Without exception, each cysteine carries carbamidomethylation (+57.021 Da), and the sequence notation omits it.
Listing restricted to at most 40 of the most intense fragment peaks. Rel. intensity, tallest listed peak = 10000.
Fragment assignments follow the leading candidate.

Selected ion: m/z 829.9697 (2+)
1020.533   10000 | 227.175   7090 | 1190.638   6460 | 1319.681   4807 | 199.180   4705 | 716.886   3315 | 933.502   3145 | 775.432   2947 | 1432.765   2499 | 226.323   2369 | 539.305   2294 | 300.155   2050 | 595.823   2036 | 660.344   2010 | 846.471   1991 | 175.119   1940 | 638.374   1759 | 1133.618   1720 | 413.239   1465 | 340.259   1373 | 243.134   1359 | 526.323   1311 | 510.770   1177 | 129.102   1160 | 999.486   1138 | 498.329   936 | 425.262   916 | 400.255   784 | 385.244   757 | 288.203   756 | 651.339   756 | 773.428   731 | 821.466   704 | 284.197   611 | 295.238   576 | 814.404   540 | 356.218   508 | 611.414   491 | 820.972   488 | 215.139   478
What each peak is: y9 at 1020.533, b2 at 227.175, y11 at 1190.638, y12 at 1319.681, a2 at 199.180, y13++ at 716.886, y8 at 933.502, y6 at 775.432, y13 at 1432.765, y4 at 539.305, LEG internal at 300.155, y11++ at 595.823, y12++ at 660.344, y7 at 846.471, y1 at 175.119, y5 at 638.374, y10 at 1133.618, LLEG internal at 413.239, b3 at 340.259, LE internal at 243.134, b5 at 526.323, y9++ at 510.770, a5 at 498.329, y3 at 425.262, y2 at 288.203, y12-H2O++ at 651.339, y14++ at 773.428, p-H2O++ iso1 at 821.466, LLE internal at 356.218, p-H2O++ at 820.972, LE-CO internal at 215.139
Assignment: LLLEGISSAHVNHLR
Confidence in the match: almost certain
Modifications: none; Formula: C73H123N23O21; Intensity explained: 90%; Backbone bonds with an ion: 14 of 14; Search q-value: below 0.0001; Protein match: Endophilin-B2 (Sh3glb2, Q5PPJ9); Organism: Rattus norvegicus

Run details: The sample analysed here came from Rattus norvegicus. The proteins were cleaved with trypsin. Instrument used: Orbitrap Exploris 480.